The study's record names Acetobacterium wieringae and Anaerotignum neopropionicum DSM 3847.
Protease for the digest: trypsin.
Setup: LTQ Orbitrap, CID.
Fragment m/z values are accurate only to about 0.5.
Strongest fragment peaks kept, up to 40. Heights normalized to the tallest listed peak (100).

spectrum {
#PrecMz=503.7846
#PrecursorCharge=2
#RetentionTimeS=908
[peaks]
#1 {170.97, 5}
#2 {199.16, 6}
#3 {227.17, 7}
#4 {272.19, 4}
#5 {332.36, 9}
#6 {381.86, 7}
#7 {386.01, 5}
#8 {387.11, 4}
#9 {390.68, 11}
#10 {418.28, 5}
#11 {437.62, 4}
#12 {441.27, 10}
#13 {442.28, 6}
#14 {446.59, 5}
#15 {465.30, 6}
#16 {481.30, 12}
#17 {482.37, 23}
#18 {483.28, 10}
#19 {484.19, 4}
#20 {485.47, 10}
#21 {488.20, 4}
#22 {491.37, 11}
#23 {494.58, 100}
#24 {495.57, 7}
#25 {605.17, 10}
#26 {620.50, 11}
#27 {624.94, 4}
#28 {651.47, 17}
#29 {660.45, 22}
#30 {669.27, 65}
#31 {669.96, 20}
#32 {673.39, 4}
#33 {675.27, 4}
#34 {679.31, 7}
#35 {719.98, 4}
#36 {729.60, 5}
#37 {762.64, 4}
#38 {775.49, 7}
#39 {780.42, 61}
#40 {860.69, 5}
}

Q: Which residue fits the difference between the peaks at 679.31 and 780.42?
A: For a gap of 101.11, the match is threonine (T), with residue mass 101.05.

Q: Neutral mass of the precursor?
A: It is 1005.555 Da, since (m/z − 1.00728) × 2 gives that value.

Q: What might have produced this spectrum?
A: IITM[Oxidation]TVGQK (0.95)

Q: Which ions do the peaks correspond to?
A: a2 199.16; b2 227.17; y3 332.36; y7++ 390.68; precursor-H2O++ 494.58; b6 675.27; y6 679.31; y7 780.42

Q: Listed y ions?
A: y3, y6 and y7.

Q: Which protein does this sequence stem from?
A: Copper amine oxidase-like N-terminal domain-containing protein (CLNEO_01590, A0A136WHZ4, Anaerotignum neopropionicum), residues 744 to 752; the same sequence is also encoded elsewhere (other genes: 1).

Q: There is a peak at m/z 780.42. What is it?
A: Peak at m/z 780.42, assigned y7: the last 7 residues (TMTVGQK), charge 1+.